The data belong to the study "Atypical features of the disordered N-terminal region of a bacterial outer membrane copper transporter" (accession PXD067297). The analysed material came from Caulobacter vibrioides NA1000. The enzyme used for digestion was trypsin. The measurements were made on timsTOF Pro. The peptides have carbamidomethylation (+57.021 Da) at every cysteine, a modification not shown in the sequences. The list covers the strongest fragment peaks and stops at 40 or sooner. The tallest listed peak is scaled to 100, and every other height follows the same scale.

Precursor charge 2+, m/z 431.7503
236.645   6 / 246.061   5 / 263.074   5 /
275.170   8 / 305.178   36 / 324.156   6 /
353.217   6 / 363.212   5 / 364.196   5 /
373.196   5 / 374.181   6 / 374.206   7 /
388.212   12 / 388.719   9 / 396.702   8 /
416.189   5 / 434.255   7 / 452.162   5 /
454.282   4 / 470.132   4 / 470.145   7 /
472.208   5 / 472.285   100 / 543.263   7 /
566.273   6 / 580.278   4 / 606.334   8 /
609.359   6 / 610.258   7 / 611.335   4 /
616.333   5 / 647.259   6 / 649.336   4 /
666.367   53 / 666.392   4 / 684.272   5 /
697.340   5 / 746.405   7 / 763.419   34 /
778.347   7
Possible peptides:
* VPGHPLSR (0.98)
PTMs: none
Formula: C38H63N13O10
Share of listed intensity explained: 55%
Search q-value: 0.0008
Protein match: Threonylcarbamoyl-AMP synthase (CCNA_03501, A0A0H3CDG1)
Residues: 130-137
Neutral mass: 861.486 Da
Order not fixed by the main ion series: P5-R8
Peaks accounted for: 472.285 (y4) | 666.367 (y6) | 305.178 (y5++) | 763.419 (y7) | 236.645 (y4++) | 373.196 (b4-H2O) | 649.336 (y6-NH3) | 454.282 (y4-H2O)